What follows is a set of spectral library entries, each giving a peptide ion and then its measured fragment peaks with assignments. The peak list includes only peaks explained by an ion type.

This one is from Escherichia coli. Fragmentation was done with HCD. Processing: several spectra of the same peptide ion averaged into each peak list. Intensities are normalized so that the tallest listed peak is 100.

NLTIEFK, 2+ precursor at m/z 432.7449
{74.061, 4} T immonium / {84.045, 3} E-18 immonium / {84.081, 9} K-17 immonium / {86.097, 100} L/I immonium / {87.056, 7} a1
{102.055, 4} E immonium / {120.081, 5} F immonium / {129.102, 14} y1-18 / {130.086, 7} y1-17 / {147.113, 21} y1
{200.139, 43} a2 / {211.108, 2} b2-17 / {228.134, 5} b2 / {243.133, 2} internal IE / {276.170, 2} y2-18
{277.154, 14} y2-17 / {294.181, 22} y2 / {311.170, 2} b3-18 / {344.180, 5} internal TIE / {405.212, 8} y3-18
{423.223, 7} y3 / {536.307, 3} y4 / {637.354, 4} y5
Confidence in the match: near certain, 99%

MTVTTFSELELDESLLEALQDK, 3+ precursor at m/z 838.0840
{215.085, 25} b2-18 / {229.119, 23} internal LD / {233.096, 16} b2 / {244.130, 27} y2-18 / {245.077, 20} internal DE
{245.111, 18} y2-17 / {262.141, 36} y2 / {372.189, 26} y3-18 / {373.172, 30} y3-17 / {390.200, 37} y3
{428.213, 13} internal ALQD / {503.285, 49} y4 / {574.323, 69} y5 / {663.317, 23} b6-18 / {685.353, 16} y6-18
{703.365, 84} y6 / {816.451, 100} y7 / {879.392, 19} b8-18 / {929.537, 34} y8 / {992.476, 15} b9-18
{1010.483, 13} b9 / {1016.566, 44} y9 / {1121.534, 17} b10-18 / {1139.530, 17} b10 / {1145.612, 22} y10
{1260.636, 36} y11 / {1373.715, 18} y12
Confidence in the match: near certain, 99%